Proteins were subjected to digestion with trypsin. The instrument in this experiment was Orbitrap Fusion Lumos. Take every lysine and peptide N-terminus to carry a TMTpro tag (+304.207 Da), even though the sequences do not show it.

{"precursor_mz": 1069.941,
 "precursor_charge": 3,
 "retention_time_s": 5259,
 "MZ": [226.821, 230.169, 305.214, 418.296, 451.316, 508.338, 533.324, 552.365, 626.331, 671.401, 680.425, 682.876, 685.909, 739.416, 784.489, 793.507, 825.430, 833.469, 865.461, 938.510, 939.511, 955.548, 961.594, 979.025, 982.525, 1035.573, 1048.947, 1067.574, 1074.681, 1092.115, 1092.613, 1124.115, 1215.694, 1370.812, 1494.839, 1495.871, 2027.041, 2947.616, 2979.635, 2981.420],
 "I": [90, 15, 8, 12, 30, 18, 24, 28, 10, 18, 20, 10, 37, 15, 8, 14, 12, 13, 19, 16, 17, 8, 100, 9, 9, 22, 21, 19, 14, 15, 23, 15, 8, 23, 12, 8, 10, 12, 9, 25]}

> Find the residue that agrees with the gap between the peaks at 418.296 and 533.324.
The peaks are 115.028 apart, matching aspartate (D) with residue mass 115.027.

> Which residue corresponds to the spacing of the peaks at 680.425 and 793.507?
Observed difference: 113.082. Matching residue: leucine or isoleucine (L/I). Residue mass: 113.084.

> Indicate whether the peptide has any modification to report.
Yes. Modification(s): oxidation on M8.

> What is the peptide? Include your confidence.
{"LDYELKPM[+15.9949]DFSGIIPALQTK": 0.99}

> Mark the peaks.
961.594 is y6 | 685.909 is b6 2+ | 451.316 is y1 | 552.365 is y2 | 533.324 is b2 | 1370.812 is b6 | 680.425 is y3 | 865.461 is b9 2+ | 1067.574 is b13 2+ | 939.511 is b5 iso1 | 938.510 is b5 | 1124.115 is b14 2+ | 793.507 is y4 | 1074.681 is y7 | 825.430 is b4 | 418.296 is b1 | 982.525 is b11 2+ | 305.214 is intact tag

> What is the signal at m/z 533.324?
Identity of m/z 533.324: b2 - the first 2 residues (LD), charge 1+.

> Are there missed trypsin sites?
Zero.

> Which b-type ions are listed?
b1, b2, b4, b5, b6, b9, b11, b13 and b14.